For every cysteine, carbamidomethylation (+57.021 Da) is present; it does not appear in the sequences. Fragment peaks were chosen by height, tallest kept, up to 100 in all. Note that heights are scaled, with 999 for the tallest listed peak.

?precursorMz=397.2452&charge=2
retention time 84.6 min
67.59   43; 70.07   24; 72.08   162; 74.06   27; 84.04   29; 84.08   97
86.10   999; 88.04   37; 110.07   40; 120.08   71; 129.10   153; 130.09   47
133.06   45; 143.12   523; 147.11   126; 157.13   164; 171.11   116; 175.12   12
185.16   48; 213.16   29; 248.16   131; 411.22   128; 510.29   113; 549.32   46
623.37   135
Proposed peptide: GLIVYTK (confidence 0.99)
Mods: none; Elemental formula: C38H64N8O10; Matched intensity: 85%; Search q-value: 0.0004; Protein: Carboxy-terminal-processing protease (ctpA, Q88CX2); Location: 267-273; Protein's organism: Pseudomonas putida; Measured neutral mass: 792.476 Da; Order not fixed by the main ion series: G1-L2
Peaks accounted for:
- 72.08: immonium V
- 74.06: immonium T
- 84.08: immonium K-NH3
- 86.10: immonium L/I
- 129.10: y1-H2O
- 130.09: y1-NH3
- 143.12: a2
- 147.11: y1
- 171.11: b2
- 185.16: int IV-CO
- 213.16: int IV
- 248.16: y2
- 411.22: y3
- 510.29: y4
- 623.37: y5

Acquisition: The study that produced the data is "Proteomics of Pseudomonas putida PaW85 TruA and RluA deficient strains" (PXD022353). Source species: Pseudomonas putida KT2440. Sample conditions: strain: PaW85 (KT2440 isogenic); material: whole cells; genotype: truA deletion; medium: M9 glucose + casamino acids; time: mid-log phase. Digested with trypsin. What were the spectra measured on? LTQ Orbitrap XL.